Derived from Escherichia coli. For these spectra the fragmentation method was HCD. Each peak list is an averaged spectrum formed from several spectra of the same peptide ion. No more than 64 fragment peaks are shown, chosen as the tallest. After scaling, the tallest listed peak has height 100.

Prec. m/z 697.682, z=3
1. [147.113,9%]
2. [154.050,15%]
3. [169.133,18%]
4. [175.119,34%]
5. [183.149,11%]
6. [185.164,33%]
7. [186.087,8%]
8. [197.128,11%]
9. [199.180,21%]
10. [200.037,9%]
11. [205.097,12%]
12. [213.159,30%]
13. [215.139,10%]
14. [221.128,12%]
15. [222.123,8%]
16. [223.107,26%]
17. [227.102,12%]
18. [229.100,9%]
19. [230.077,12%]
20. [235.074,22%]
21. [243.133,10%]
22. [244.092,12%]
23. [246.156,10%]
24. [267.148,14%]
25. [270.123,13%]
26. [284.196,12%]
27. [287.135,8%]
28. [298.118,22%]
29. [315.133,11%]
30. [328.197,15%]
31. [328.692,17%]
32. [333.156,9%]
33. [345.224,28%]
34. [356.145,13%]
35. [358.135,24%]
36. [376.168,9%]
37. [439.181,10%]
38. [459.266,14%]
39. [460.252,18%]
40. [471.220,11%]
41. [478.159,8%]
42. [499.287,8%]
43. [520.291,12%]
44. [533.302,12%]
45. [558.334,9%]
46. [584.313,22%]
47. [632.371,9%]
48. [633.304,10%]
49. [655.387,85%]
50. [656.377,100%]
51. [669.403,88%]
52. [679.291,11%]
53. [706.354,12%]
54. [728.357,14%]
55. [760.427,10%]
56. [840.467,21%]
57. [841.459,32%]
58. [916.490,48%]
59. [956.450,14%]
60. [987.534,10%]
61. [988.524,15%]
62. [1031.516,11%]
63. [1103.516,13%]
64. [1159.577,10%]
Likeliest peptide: NDQLKEPMFFGQPVN(+0.98)VAR (firm)
Modified residues: deamidation on N15 | Chemical formula: C93H143N25O28S | Explained intensity: 32% | Bonds covered: 12 of 17 | Protein match: Ribonucleoside-diphosphate reductase 1 subunit beta (nrdB, P69924) | Order not fixed by the main ion series: N1-D2, K5-E6, P7-M8, G11-Q12, P13-V14
Ions assigned:
175.119 y1
246.156 y2
345.224 y3
460.252 y4
656.377 y6
328.692 y6^2
841.459 y8
988.524 y9
230.077 b2
358.135 b3
471.220 b4
728.357 b6
956.450 b8
1103.516 b9
328.197 y3-NH3
333.156 int. FGQ
376.168 int. PMF
499.287 int. QLKE